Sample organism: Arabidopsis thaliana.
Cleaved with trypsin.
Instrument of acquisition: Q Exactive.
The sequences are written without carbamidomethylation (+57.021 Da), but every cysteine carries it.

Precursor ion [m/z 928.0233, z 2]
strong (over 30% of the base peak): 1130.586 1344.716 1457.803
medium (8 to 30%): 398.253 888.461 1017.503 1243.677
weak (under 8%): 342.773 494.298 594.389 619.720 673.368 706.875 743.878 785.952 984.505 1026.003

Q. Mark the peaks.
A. 673.368 [y5], 888.461 [y7 +TN], 1017.503 [y8 +E], 1130.586 [y9 +L], 1243.677 [y10 +L], 1344.716 [y11 +T], 1457.803 [y12 +I], 785.952 [y13^2 +L], 494.298 [b5-17]

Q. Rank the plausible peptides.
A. NGLLITLLETNHLFEK
Match confidence: firm

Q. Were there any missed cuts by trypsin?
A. Missed sites: 0.